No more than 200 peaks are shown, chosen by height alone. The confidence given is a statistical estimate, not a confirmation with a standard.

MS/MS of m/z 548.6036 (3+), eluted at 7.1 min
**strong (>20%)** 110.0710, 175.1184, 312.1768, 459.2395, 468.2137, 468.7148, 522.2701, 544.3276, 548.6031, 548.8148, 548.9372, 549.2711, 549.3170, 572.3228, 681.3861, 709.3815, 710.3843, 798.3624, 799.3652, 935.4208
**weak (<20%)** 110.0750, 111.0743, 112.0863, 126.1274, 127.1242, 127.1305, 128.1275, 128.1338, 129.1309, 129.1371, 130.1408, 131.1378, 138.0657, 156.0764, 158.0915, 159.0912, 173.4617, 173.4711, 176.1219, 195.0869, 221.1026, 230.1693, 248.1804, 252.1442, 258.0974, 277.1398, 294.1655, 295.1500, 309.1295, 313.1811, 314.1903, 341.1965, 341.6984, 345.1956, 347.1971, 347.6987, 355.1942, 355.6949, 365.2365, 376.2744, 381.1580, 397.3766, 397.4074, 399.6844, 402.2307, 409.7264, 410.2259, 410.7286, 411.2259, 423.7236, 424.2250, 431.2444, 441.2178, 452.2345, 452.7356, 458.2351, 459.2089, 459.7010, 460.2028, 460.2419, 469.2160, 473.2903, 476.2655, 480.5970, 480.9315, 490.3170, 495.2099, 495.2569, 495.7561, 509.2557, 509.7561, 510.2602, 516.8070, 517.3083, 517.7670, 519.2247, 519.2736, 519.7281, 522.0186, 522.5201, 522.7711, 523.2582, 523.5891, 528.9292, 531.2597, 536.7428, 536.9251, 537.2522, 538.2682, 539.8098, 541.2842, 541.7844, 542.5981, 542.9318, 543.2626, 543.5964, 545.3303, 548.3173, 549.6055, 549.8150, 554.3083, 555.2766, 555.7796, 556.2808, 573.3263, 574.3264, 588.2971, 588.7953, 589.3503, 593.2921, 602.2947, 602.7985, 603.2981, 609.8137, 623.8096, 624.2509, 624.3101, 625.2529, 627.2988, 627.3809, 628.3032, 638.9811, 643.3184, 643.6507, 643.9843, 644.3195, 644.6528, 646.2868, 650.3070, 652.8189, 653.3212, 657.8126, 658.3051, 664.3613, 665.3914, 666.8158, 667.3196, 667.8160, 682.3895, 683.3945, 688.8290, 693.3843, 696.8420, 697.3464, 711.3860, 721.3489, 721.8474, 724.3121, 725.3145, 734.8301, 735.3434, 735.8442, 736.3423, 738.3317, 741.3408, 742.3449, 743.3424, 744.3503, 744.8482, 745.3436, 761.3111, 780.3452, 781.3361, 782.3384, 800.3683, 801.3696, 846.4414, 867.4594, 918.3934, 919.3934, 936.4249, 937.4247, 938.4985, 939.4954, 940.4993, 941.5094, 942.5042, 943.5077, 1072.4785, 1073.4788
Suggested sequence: [TMT6plex]-DNLHHGNWEHR
Estimated confidence: near certain
Calculated mass: 1642.7916 Da | Precursor mass error: -1.6 ppm | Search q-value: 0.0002 | Taxon: Chaetomium thermophilum
Labelled peaks:
110.0710 → imm H
798.3624 → y6
709.3815 → b4
572.3228 → b3
548.6031 → precursor(3+)
468.2137 → y7(2+)
799.3652 → y6 iso1
548.9372 → precursor(3+) iso1
312.1768 → y2
544.3276 → a3
935.4208 → y7
681.3861 → a4
175.1184 → y1
459.2395 → b2
710.3843 → b4 iso1
549.2711 → precursor(3+) iso2
468.7148 → y7(2+) iso1
936.4249 → y7 iso1
741.3408 → y5
573.3263 → b3 iso1
682.3895 → a4 iso1
666.8158 → b9(2+)
127.1305 → reporter ion
127.1242 → reporter ion
230.1693 → whole tag
131.1378 → reporter ion
129.1371 → reporter ion
542.9318 → precursor-NH3(3+)
423.7236 → b5(2+)
627.2988 → y4
452.2345 → b6(2+)
781.3361 → y6-NH3
800.3683 → y6 iso2
126.1274 → reporter ion
128.1275 → reporter ion
345.1956 → b1
130.1408 → reporter ion
509.2557 → b7(2+)
545.3303 → a3 iso1
195.0869 → int. HG
469.2160 → y7(2+) iso2
742.3449 → y5 iso1
355.1942 → b4(2+)
667.3196 → b9(2+) iso1
543.2626 → precursor-NH3(3+) iso1
128.1338 → reporter ion
460.2419 → b2 iso1
129.1309 → reporter ion
602.2947 → b8(2+)
542.5981 → precursor-H2O(3+)
111.0743 → imm H iso1
549.6055 → precursor(3+) iso3
313.1811 → y2 iso1
441.2178 → y3
459.7010 → y7-NH3(2+)
782.3384 → y6-NH3 iso1
424.2250 → b5(2+) iso1
937.4247 → y7 iso2
295.1500 → y2-NH3
509.7561 → b7(2+) iso1
431.2444 → a2
452.7356 → b6(2+) iso1
536.7428 → y8(2+)
711.3860 → b4 iso2
628.3032 → y4 iso1
459.2089 → y7-H2O(2+)
602.7985 → b8(2+) iso1
918.3934 → y7-NH3
724.3121 → y5-NH3
574.3264 → b3 iso2
1072.4785 → y8
735.3434 → b10(2+)
658.3051 → b9-NH3(2+)
743.3424 → y5 iso2
744.3503 → y5 iso3
919.3934 → y7-NH3 iso1
683.3945 → a4 iso2
309.1295 → int. HGN
543.5964 → precursor-NH3(3+) iso2
736.3423 → b10(2+) iso2
735.8442 → b10(2+) iso1
1073.4788 → y8 iso1
399.6844 → y6(2+)
158.0915 → y1-NH3
846.4414 → b5
650.3070 → y10(2+)
510.2602 → b7(2+) iso2
176.1219 → y1 iso1
112.0863 → imm R-NH3
657.8126 → b9-H2O(2+)
554.3083 → b3-H2O
159.0912 → imm W
495.2099 → int. HGNW
460.2028 → y7-NH3(2+) iso1
780.3452 → y6-H2O
603.2981 → b8(2+) iso2
294.1655 → y2-H2O
725.3145 → y5-NH3 iso1
801.3696 → y6 iso3
667.8160 → b9(2+) iso2
355.6949 → b4(2+) iso1

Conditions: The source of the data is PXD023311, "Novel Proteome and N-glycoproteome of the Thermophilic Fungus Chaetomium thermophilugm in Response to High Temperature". Species: Thermochaetoides thermophila. Enzyme: trypsin. Precursors were fragmented using HCD; instrument: Q Exactive Plus.